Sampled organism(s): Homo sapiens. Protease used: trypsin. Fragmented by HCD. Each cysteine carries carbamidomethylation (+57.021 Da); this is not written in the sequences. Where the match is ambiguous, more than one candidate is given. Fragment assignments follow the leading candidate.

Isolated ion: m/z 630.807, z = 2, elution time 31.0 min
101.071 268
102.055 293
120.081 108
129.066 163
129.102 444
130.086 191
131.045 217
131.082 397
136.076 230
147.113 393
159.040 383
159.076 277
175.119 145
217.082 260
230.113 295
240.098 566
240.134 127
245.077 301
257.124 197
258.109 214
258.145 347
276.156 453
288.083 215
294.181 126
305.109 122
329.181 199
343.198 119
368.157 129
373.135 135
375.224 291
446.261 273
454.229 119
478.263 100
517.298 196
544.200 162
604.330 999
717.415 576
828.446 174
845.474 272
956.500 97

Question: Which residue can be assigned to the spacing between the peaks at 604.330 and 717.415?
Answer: The separation is 113.085, consistent with leucine or isoleucine (L/I) at residue mass 113.084.

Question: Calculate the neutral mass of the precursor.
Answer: The expression (m/z − 1.00728) × 2 evaluates to 1259.599 Da.

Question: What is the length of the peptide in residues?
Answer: Residues: 11.

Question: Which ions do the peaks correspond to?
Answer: 147.113 y1 +K | 276.156 y2 +E | 375.224 y3 +V | 446.261 y4 +A | 517.298 y5 +A | 604.330 y6 +S | 717.415 y7 +I | 845.474 y8 +Q | 159.040 b1 +(+43.01)-D | 288.083 b2 +E | 544.200 b4 +QQ | 129.102 y1-H2O | 130.086 y1-NH3 | 258.145 y2-H2O | 828.446 y8-NH3 | 956.500 y9-NH3 | 478.263 y9-H2O^2+ | 131.045 a1 | 131.082 int. SA-CO | 159.076 int. SA | 230.113 int. SAA | 240.098 int. EQ-H2O | 257.124 int. QQ | 258.109 int. EQ | 329.181 int. QIS | 343.198 int. ISAA | 101.071 Q immonium | 102.055 E immonium

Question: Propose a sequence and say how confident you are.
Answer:
#1 (+43.01)-DEQQISAAVEK (99%)

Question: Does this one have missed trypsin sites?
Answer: No missed sites.

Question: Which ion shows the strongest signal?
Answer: It is y6 at m/z 604.330: the last 6 residues (SAAVEK), charge 1+.